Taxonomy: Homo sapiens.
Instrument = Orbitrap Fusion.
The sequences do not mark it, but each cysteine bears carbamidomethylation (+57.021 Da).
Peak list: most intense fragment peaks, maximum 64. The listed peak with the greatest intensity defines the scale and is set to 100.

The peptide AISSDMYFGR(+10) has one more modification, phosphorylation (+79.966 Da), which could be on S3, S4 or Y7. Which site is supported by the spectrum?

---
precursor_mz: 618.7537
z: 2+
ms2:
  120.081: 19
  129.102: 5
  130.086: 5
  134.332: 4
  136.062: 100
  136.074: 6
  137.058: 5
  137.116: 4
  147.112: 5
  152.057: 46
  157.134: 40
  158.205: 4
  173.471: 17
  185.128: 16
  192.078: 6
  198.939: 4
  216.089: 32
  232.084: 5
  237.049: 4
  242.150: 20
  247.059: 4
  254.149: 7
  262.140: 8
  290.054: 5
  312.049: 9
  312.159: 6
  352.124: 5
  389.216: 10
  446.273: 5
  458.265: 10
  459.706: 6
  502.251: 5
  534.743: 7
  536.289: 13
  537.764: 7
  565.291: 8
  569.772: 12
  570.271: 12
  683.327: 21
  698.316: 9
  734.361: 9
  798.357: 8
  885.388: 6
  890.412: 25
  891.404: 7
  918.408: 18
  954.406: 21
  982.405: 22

site: S3 | peptide: AIS(ph)SDMYFGR(+10). Placement on S3 fits b3 at 352.124 and y7 at 885.388; placement on S4 does not. Compatible with y5 at 683.327, y6 at 798.357 and y7 at 885.388: S3. Not compatible: Y7.

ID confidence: 98%
Peak labels:
157.134	a2
954.406	b9-H3PO4
683.327	y5
242.150	y2
120.081	imm(F)
185.128	b2
570.271	p-H3PO4^2 isotope
569.772	p-H3PO4^2
389.216	y3
798.357	y6
254.149	b3-H3PO4
136.074	imm(Y)
885.388	y7
352.124	b3